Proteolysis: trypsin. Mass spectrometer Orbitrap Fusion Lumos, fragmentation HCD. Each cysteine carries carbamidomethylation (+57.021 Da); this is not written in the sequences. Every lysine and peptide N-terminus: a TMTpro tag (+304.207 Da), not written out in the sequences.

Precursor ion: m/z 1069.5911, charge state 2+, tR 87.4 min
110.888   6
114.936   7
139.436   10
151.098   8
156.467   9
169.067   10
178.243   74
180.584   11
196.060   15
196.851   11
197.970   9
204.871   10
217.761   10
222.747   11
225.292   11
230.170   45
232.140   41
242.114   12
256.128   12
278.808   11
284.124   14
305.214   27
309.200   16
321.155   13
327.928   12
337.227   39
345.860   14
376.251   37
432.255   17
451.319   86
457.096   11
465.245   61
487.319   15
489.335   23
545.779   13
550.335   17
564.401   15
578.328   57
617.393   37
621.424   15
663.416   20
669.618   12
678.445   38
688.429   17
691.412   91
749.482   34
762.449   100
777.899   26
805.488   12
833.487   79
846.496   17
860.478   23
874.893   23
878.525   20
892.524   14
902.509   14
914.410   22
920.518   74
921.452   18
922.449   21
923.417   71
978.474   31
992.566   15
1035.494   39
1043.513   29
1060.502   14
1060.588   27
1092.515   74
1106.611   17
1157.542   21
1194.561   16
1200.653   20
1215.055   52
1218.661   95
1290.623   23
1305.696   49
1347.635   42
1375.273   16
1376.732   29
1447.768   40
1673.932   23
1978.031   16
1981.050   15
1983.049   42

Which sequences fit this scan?
CLLAASPENEAGGLK 99%

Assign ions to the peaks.
internal ASP 256.128
whole tag 305.214
y1 451.319
b1 465.245
a2 550.335
y2 564.401
b2 578.328
y3 621.424
a3 663.416
y4 678.445
b3 691.412
y5 749.482
b4 762.449
a5 805.488
b5 833.487
y6 878.525
a6 892.524
b6-H2O 902.509
b6 920.518
y7 992.566
precursor-H2O++ 1060.588
y9-H2O 1200.653
y9 1218.661
y10 1305.696
y11 1376.732
y12 1447.768
y14 1673.932